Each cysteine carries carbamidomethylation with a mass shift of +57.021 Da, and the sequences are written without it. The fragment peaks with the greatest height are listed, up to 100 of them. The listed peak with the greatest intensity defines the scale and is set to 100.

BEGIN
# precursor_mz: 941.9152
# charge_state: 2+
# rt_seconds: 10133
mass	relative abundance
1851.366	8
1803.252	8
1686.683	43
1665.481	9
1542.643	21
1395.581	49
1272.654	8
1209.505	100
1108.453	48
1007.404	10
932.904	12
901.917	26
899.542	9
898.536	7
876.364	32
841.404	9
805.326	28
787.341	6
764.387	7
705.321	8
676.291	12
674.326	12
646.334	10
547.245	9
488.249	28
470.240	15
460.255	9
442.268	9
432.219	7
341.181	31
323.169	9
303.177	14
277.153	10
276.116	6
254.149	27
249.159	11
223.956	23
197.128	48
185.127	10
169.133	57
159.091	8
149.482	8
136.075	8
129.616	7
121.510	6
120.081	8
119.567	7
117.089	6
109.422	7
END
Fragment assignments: 303.18: y2, 432.22: y3, 547.25: y4, 676.29: y5, 805.33: y6, 876.36: y7, 1007.40: y8, 1108.45: y9, 1209.51: y10, 1395.58: y11, 1542.64: y12, 1686.68: y14, 197.13: b2, 254.15: b3, 341.18: b4, 488.25: b5, 674.33: b6, 323.17: b4-H2O, 470.24: b5-H2O, 169.13: a2, 460.26: a5, 646.33: a6, 932.90: precursor-H2O^2, 120.08: immonium F, 159.09: immonium W
Interpretation: PVGSFWTTMAEEDEQR (99%)
Mods: none; Theoretical neutral mass: 1881.8203 Da; Intensity explained: 74%; Organism: Homo sapiens; Residues whose order the peaks leave open: P1-V2, Q15-R16

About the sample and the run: The analysed material came from Homo sapiens. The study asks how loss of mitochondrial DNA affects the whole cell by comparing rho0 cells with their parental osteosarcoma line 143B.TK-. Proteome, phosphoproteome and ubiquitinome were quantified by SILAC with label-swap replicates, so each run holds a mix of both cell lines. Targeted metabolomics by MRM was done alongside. Sample conditions: material: cells; strain: 143B.TK- and its rho0 derivative (mixed); method: SILAC labelling, Q Exactive; silac mix: rho0 cells versus parental 143B.TK- cells; fraction: pH 8. Proteins were subjected to digestion with trypsin. Fragmentation was done with HCD.